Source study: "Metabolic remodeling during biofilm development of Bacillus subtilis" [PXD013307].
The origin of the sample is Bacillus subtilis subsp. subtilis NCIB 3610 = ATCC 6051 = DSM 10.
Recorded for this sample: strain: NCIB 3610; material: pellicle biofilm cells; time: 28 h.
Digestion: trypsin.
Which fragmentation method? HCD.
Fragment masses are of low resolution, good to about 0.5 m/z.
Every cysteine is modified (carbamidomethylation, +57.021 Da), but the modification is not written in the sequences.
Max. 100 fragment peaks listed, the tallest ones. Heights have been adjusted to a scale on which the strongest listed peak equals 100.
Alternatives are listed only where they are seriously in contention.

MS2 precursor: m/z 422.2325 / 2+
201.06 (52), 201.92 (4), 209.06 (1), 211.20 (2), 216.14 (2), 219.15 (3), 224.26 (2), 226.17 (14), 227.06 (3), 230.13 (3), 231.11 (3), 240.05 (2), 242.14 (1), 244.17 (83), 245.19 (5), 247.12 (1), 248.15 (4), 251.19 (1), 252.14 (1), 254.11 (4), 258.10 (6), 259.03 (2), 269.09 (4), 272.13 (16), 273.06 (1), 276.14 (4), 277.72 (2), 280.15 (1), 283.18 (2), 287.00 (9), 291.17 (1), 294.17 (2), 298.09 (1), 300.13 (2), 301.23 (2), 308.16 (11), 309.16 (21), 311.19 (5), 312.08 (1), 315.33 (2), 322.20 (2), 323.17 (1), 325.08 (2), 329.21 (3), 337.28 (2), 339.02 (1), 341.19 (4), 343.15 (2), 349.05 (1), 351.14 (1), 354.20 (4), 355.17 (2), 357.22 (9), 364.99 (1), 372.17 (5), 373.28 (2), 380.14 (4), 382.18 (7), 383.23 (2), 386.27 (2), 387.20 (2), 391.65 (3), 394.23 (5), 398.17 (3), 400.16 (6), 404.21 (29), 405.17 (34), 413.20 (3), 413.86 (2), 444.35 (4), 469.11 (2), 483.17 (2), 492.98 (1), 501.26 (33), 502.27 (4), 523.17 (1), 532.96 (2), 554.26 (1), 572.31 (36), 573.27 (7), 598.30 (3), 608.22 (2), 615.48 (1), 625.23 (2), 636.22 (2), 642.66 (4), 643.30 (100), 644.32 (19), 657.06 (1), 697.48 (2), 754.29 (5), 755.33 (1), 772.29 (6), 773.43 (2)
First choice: AEAAGSLPK
Confidence: 0.99
Chemical formula: C36H62N10O13; Calculated monoisotopic mass: 842.4498 Da; Error: +0.8 ppm; Matched intensity: 62%; Cleavages seen: 7 of 8; Species: Bacillus subtilis; Precursor neutral mass: 842.450 Da; Order not shown by the fragments: P8-K9
Ions assigned: 201.06 -> b2, 226.17 -> y2-H2O, 244.17 -> y2, 254.11 -> b3-H2O, 272.13 -> b3, 287.00 -> y6^2, 325.08 -> b4-H2O, 357.22 -> y3, 372.17 -> a5, 382.18 -> b5-H2O, 383.23 -> b5-H2O iso1, 400.16 -> b5, 444.35 -> y4, 501.26 -> y5, 502.27 -> y5 iso1, 572.31 -> y6, 573.27 -> y6 iso1, 643.30 -> y7, 644.32 -> y7 iso1, 772.29 -> y8, 773.43 -> y8 iso1